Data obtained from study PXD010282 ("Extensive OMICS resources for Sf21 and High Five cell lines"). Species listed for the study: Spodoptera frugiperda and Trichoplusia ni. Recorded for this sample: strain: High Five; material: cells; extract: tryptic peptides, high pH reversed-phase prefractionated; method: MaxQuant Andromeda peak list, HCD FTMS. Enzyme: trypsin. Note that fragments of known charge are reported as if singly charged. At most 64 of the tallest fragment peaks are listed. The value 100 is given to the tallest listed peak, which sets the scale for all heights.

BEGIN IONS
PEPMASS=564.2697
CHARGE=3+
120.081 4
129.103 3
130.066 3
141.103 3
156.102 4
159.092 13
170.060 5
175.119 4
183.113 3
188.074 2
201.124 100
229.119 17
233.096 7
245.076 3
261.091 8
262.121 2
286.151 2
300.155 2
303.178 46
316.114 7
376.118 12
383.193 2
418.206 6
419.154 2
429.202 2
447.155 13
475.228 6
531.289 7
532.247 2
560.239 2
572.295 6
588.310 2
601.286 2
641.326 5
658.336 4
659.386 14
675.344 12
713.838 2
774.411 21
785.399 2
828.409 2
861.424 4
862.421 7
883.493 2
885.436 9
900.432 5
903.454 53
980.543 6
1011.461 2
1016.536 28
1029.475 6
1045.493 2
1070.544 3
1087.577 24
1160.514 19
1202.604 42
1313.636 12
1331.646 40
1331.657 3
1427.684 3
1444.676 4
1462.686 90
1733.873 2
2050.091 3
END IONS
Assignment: DIMEDAIEDKLDQR
Confidence: 99%
Molecular formula: C69H115N19O28S
Calculated monoisotopic mass: 1689.7880 Da
Precursor error: -0.4 ppm
Explained intensity: 81%
Bonds covered: 12 of 13
Order not fixed by the main ion series: D1-I2
Assignments:
175.12	y1
303.18	y2
418.21	y3
531.29	y4
659.39	y5
774.41	y6
903.45	y7
1016.54	y8
1087.58	y9
1202.60	y10
1331.65	y11
1462.69	y12
229.12	b2
1160.51	b10
286.15	y2-NH3
885.44	y7-H2O
1070.54	y9-NH3
1313.64	y11-H2O
1444.68	y12-H2O
201.12	a2
233.10	internal-ME-CO
245.08	internal-ED
261.09	internal-ME
300.16	internal-DAI
316.11	internal-EDA
376.12	internal-MED
429.20	internal-EDAI
447.16	internal-MEDA